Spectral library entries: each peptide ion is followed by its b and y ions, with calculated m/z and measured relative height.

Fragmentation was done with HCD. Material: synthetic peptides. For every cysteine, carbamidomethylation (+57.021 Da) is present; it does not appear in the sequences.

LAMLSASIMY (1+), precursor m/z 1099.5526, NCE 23
313.122, 67 y2
316.169, 99 b3
426.206, 12 y3
429.253, 125 b4
513.238, 27 y4
516.285, 185 b5
584.275, 62 y5
587.322, 512 b6
671.307, 159 y6
674.354, 851 b7
784.391, 86 y7
787.438, 999 b8
915.431, 92 y8
918.479, 745 b9

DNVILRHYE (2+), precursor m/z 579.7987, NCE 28
148.060, 43 y1
230.077, 999 b2
311.124, 350 y2
329.146, 531 b3
356.211, 5 b6^2
359.188, 14 y5^2
415.730, 163 y6^2
424.741, 228 b7^2
442.230, 118 b4
448.183, 129 y3
465.264, 239 y7^2
506.272, 290 b8^2
522.285, 300 y8^2
555.314, 20 b5
604.284, 258 y4
711.415, 157 b6
717.368, 628 y5
830.452, 764 y6
848.474, 404 b7
929.520, 155 y7
1011.537, 10 b8

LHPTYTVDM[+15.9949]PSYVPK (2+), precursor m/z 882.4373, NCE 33
147.113, 55 y1
244.166, 407 y2
251.150, 999 b2
343.234, 43 y3
348.203, 8 b3
464.232, 10 b8^2
690.382, 132 y6
713.362, 14 b6
757.366, 34 y13^2
812.430, 13 b7
825.895, 11 y14^2
837.417, 65 y7
927.457, 35 b8
952.444, 51 y8
1051.513, 32 y9
1074.492, 49 b9
1152.561, 33 y10
1315.624, 33 y11
1416.672, 17 y12
1513.724, 126 y13
1520.709, 10 b13

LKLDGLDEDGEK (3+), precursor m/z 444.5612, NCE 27
147.113, 125 y1
224.606, 15 y4^2
242.186, 91 b2
264.163, 9 b5^2
276.155, 29 y2
289.127, 12 y5^2
320.705, 16 b6^2
333.177, 346 y3
346.640, 67 y6^2
355.270, 23 b3
378.219, 75 b7^2
403.182, 18 y7^2
442.740, 9 b8^2
448.204, 451 y4
470.297, 54 b4
500.253, 10 b9^2
527.319, 338 b5
577.246, 364 y5
609.796, 164 y11^2
640.403, 136 b6
692.273, 999 y6
755.430, 102 b7
805.357, 11 y7
862.379, 47 y8
977.406, 44 y9

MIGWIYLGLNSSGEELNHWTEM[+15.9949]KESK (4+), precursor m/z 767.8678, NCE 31
147.113, 132 y1
234.145, 379 y2
245.132, 981 b2
302.153, 459 b3
363.187, 225 y3
488.233, 703 b4
491.282, 154 y4
559.591, 68 y13^3
596.277, 61 y9^2
601.317, 480 b5
636.620, 80 y16^3
638.318, 175 y5
653.298, 169 y10^2
709.840, 140 y11^2
764.380, 562 b6
767.360, 148 y6
774.362, 190 y12^2
823.385, 80 y21^3
838.883, 331 y13^2
867.394, 861 y14^2
868.408, 624 y7
877.464, 105 b7
910.910, 812 y15^2
934.486, 427 b8
954.426, 999 y16^2
1011.447, 969 y17^2
1047.570, 109 b9
1054.487, 239 y8
1067.989, 128 y18^2
1096.500, 739 y19^2
1153.042, 266 y20^2
1191.546, 143 y9
1234.574, 215 y21^2

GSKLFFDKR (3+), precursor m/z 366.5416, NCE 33
145.061, 55 b2
152.111, 9 y2^2
175.119, 306 y1
209.624, 31 y3^2
273.156, 46 b3
283.158, 96 y4^2
303.214, 999 y2
356.692, 121 y5^2
386.240, 138 b4
413.235, 103 y6^2
418.241, 370 y3
477.282, 43 y7^2
520.798, 13 y8^2
533.308, 69 b5
565.309, 390 y4
712.378, 321 y5
825.462, 161 y6

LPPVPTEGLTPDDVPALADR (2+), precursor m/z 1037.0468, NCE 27
175.119, 54 y1
211.144, 153 b2
308.197, 155 b3
407.265, 301 b4
642.357, 76 y6
734.408, 45 b7
741.425, 150 y7
833.918, 245 y16^2
856.452, 43 y8
904.514, 51 b9
931.978, 131 y18^2
971.479, 29 y9
980.505, 999 y19^2
1005.562, 72 b10
1068.532, 185 y10
1169.580, 98 y11
1339.685, 83 y13
1666.828, 436 y16
1862.949, 111 y18